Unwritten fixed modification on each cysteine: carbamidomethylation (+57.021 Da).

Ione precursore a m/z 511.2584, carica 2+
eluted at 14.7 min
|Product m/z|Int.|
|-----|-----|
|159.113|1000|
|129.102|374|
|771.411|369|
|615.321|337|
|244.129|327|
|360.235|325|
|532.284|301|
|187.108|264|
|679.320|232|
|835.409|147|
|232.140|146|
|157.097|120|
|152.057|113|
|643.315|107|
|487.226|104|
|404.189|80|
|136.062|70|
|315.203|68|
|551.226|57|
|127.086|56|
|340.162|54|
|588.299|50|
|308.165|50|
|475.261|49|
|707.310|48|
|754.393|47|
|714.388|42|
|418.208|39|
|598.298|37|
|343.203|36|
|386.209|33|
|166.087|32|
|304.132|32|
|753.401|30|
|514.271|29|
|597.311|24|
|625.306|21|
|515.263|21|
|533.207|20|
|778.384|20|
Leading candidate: SVGVM[Oxidation]GDGRK, almost certain, 99%
Molecular formula: C40H72N14O15S | Precursor error: +0.0 ppm | Explained intensity: 78% | Backbone bonds with an ion: 6 of 9 | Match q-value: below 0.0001 | Protein: GMP synthase [glutamine-hydrolyzing] (guaA, B4EY59) | Observed mass: 1020.502 Da | Order taken from the database: S1-V2, G8-K10
Peak annotations: 159.113: a2 | 129.102: y1-H2O | 771.411: y8-CH4SO | 615.321: y6-CH4SO | 244.129: b3 | 360.235: y3 | 532.284: y5 | 187.108: b2 | 679.320: y6 | 835.409: y8 | 157.097: internal-VG | 340.162: y6++ | 308.165: y6-CH4SO++ | 475.261: y4 | 714.388: y7-CH4SO | 418.208: y8++ | 386.209: y8-CH4SO++ | 304.132: internal-GVM[Oxidation] | 514.271: y5-H2O | 778.384: y7

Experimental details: Species in the dataset: Candida albicans and Proteus mirabilis HI4320. Experimental condition: strain: HI4320; medium: KBM cell culture medium; treatment: none (unconditioned medium); time: 5 h. Proteins were proteolysed with trypsin. Source instrument: Q Exactive HF.